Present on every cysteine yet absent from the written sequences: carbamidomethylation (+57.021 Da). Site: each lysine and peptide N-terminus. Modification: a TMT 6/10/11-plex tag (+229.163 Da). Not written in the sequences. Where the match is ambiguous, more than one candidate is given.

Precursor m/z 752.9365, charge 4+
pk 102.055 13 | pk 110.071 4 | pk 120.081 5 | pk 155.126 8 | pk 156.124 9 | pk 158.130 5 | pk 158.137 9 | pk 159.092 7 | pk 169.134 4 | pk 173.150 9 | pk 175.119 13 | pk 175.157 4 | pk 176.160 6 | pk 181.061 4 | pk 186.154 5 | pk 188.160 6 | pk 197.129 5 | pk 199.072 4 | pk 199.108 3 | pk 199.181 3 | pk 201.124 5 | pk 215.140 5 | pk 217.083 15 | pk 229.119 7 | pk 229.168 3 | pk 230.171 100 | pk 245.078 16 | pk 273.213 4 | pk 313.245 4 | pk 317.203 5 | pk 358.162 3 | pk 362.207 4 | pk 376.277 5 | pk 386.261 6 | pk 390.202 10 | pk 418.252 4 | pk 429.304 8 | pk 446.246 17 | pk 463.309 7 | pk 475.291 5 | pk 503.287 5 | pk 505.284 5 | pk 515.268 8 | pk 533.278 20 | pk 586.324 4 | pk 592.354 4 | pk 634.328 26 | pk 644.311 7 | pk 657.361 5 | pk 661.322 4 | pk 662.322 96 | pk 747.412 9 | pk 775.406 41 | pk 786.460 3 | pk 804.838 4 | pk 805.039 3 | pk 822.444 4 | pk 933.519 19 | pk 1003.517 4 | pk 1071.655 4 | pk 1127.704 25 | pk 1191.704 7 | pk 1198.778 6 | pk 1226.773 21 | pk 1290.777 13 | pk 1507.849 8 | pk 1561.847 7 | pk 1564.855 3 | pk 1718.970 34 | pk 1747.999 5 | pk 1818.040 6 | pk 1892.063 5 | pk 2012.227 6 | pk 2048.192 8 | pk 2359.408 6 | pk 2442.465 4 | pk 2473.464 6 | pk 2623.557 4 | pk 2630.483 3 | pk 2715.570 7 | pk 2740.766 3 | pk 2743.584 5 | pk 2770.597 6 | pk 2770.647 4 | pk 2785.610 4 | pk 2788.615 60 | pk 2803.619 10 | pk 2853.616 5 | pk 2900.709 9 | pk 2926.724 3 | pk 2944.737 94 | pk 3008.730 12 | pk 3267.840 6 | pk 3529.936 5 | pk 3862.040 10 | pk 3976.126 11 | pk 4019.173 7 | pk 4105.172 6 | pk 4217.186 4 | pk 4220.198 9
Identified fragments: 102.055 is imm(E), 120.081 is imm(F), 175.119 is y1, 230.171 is cleaved tag, 362.207 is a1, 390.202 is b1, 475.291 is a2, 503.287 is b2, 586.324 is b3-CH4SO, 657.361 is b4-CH4SO, 786.460 is b10-H2O²⁺, 933.519 is y8, 1127.704 is b6-CH4SO, 1191.704 is b6, 1226.773 is b7-CH4SO, 1290.777 is b7, 1718.970 is b11, 1818.040 is y14, 2012.227 is b12-CH4SO, 2359.408 is y17, 2442.465 is y18-CH4SO, 2623.557 is b18-CH4SO, 3008.730 is precursor
Ranking:
  CLM[+15.9949]ALKVPTTEKPTVTVNFR, strong
Modifications: oxidation on M3
Mass error: -0.1 ppm
Backbone bonds with an ion: 8 of 19
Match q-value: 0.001
Taxon: Homo sapiens
Measured neutral mass: 3007.717 Da

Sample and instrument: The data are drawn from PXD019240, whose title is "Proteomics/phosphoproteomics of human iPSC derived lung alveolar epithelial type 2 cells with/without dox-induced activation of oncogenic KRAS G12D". In terms of species, the sample is from Homo sapiens. Experimental condition: strain: iPSC line with NKX2-1 GFP and SFTPC tdTomato reporters; material: iPSC-derived alveolar epithelial type 2 cells; genotype: doxycycline-inducible KRAS G12D in AAVS1; extract: whole proteome; tmt mix: doxycycline vs vehicle. Enzyme: trypsin. Instrument | Q Exactive HF-X. Processing: isotope clusters collapsed and converted to charge 1; other peaks left as measured.